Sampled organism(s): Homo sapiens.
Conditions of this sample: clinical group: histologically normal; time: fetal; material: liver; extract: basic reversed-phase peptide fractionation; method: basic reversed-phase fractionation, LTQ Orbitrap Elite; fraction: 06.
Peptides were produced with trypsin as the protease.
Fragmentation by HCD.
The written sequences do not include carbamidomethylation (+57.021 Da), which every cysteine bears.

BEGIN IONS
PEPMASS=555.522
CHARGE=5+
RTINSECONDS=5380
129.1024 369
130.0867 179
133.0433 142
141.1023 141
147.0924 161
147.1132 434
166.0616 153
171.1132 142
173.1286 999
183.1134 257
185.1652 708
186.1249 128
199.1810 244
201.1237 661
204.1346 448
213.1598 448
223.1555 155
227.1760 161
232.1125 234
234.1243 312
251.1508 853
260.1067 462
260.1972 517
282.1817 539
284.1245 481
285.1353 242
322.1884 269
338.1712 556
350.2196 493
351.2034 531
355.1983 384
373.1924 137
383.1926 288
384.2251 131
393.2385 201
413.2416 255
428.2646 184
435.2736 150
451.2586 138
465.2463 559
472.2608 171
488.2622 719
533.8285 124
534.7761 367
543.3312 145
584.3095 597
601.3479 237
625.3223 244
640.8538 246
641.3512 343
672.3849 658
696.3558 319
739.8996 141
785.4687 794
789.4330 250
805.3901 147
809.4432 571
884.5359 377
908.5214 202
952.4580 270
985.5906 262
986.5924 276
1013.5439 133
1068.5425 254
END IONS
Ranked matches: {"LHVDPENFKLLGNVLVTVLAIHFGK": 0.99}
Explained intensity: 58%; Bond coverage: 14 of 24; Measured neutral mass: 2772.574 Da
Ions assigned:
* 129.1024 = y1-H2O
* 130.0867 = y1-NH3
* 147.1132 = y1
* 171.1132 = internal LG
* 173.1286 = internal VT-CO
* 183.1134 = internal VT-H2O
* 185.1652 = internal VL-CO
* 186.1249 = y2-H2O
* 199.1810 = internal LL-CO
* 201.1237 = internal VT
* 204.1346 = y2
* 213.1598 = internal VL
* 223.1555 = a2
* 227.1760 = internal LL
* 251.1508 = b2
* 285.1353 = internal HF
* 322.1884 = internal AIH
* 350.2196 = b3
* 351.2034 = y3
* 384.2251 = internal LGNV
* 393.2385 = y7^2
* 435.2736 = internal LAIH
* 465.2463 = b4
* 488.2622 = y4
* 533.8285 = y10-H2O^2
* 601.3479 = y5
* 672.3849 = y6
* 785.4687 = y7
* 805.3901 = b7
* 884.5359 = y8
* 952.4580 = b8
* 985.5906 = y9
* 986.5924 = y9 M+1